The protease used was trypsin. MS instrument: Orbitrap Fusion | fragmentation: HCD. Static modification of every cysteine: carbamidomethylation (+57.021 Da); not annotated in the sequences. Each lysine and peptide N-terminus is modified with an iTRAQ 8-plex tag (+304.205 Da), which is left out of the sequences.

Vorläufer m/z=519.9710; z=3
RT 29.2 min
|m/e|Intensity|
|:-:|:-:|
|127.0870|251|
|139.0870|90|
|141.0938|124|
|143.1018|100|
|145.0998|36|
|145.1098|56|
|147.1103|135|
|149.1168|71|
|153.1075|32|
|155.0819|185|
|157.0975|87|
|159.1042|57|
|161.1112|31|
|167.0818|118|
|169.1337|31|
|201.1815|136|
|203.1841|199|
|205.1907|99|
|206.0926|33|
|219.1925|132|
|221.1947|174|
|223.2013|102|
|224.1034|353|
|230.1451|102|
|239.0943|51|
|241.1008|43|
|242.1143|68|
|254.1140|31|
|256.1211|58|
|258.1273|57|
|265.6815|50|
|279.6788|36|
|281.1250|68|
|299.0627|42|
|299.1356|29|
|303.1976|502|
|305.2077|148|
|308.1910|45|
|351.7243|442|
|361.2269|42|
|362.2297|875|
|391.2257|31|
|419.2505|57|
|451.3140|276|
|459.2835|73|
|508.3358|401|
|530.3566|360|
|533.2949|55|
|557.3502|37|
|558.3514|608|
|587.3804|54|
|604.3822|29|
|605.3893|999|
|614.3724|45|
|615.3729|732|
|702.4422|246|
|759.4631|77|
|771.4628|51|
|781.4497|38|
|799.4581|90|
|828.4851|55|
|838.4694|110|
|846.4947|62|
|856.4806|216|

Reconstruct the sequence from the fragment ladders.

Given a precursor m/z of 519.9710 and a charge of 3+, the neutral mass equals 1556.891 Da.

The y ions, taken from the C-terminus, build up from water plus a proton (19.018):
y1 451.3140: +432.2962 = K(+304.21)
y2 508.3358: +57.0218 = G
y3 605.3893: +97.0535 = P
y4 702.4422: +97.0529 = P
y5 759.4631: +57.0209 = G
y6 846.4947: +87.0316 = S
From the end of the y ladder to the whole peptide (MH+): 711.40 = an unresolved gap

b ladder as read from the N-terminus, with a proton (1.007) as the base:
b1 362.2297: +361.2224 = G with the terminal +304.21
b2 459.2835: +97.0538 = P
b3 558.3514: +99.0679 = V
b4 615.3729: +57.0215 = G
b6 799.4581: +184.0852 = a gap that could be P + S
b7 856.4806: +57.0225 = G

Joining the ladders at b 615.3729 and y 846.4947: 97.04 = P

Record: peptide GPVGPSGPPGK, matched; mass 1556.914 Da, calculated.

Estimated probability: 90%
Labelled peaks:
605.3893,y3
362.2297,b1
615.3729,b4
558.3514,b3
303.1976,y3^2
351.7243,y4^2
508.3358,y2
530.3566,a3
224.1034,int GPS-18
451.3140,y1
127.0870,int GP-28
702.4422,y4
856.4806,b7
155.0819,int GP
838.4694,b7-18
799.4581,b6
157.0975,int VG
759.4631,y5
459.2835,b2
242.1143,int GPS
846.4947,y6
828.4851,y6-18
587.3804,y3-18
771.4628,a6
781.4497,b6-18
299.1356,int GPSG